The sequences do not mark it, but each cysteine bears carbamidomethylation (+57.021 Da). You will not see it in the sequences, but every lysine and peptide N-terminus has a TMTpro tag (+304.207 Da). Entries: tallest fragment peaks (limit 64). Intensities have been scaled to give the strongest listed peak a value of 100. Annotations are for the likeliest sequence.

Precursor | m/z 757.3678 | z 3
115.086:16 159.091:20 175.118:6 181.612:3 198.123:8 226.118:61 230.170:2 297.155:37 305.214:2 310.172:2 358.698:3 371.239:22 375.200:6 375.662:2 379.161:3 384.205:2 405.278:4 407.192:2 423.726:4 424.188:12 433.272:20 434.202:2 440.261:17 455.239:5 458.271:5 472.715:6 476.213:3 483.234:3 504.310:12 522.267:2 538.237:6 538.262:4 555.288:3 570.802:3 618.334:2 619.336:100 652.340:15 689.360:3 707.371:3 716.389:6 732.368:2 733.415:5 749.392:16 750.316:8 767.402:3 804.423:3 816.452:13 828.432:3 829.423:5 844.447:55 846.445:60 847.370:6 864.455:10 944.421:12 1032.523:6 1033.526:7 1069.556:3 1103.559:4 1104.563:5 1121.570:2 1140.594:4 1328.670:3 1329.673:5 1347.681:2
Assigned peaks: 175.118 [y1 +R] | 371.239 [y3 +PV] | 538.237 [y4 +S[Phospho]] | 750.316 [y6 +PD] | 375.662 [y6 2+] | 847.370 [y7 +P] | 424.188 [y7 2+] | 944.421 [y8 +P] | 472.715 [y8 2+] | 433.272 [b1 +Q] | 504.310 [b2 +A] | 619.336 [b3 +D] | 716.389 [b4 +P] | 844.447 [b5 +Q] | 1069.556 [b7 +PQ] | 1140.594 [b8 +A] | 440.261 [y4-H3PO4] | 555.288 [y5-H3PO4] | 652.340 [y6-H3PO4] | 749.392 [y7-H3PO4] | 375.200 [y7-H3PO4 2+] | 846.445 [y8-H3PO4] | 423.726 [y8-H3PO4 2+] | 1032.523 [y9-H3PO4] | 1103.559 [y10-H3PO4] | 1328.670 [y12-H3PO4] | 405.278 [a1] | 816.452 [a5] | 198.123 [internal PQ-CO] | 226.118 [internal PQ] | 297.155 [internal PQA] | 407.192 [internal PPPD] | 483.234 [internal PQAW] | 522.267 [internal PQPQA] | 159.091 [Imm-W] | 305.214 [whole tag] | 1033.526 [y9-H3PO4 isotope] | 1104.563 [y10-H3PO4 isotope]
Suggested sequence: QADPQPQAWPPPDS[Phospho]PVR
Match confidence: confident, 99%
Molecular formula: C92[13C]7H150N25[15N]2O32P
Calculated mass: 2269.0853 Da
Mass error: -1.7 ppm
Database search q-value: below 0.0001
Protein's organism: Homo sapiens
Observed mass: 2269.082 Da
Stretches of unproven order: P6-Q7, P12-D13, P15-V16

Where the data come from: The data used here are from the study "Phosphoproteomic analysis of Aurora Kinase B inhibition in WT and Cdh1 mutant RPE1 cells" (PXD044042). The sample was sourced from Homo sapiens. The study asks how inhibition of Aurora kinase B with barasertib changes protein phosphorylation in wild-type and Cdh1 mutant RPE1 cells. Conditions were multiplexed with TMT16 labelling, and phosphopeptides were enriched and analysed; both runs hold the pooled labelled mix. Urea lysis, reduction/alkylation, LysC/trypsin digestion, TMT16 labelling, pooling, Fe-NTA phosphopeptide enrichment, StageTip desalting; hrMS2 on Orbitrap Eclipse (flow-through fractionated by basic reverse phase for RTS-SPS-MS3). The sample: strain: RPE1; material: cells; tmt mix: wild type and Cdh1 mutant, barasertib and untreated. Proteins were subjected to digestion with trypsin. Instrument and fragmentation method: Orbitrap Eclipse, HCD.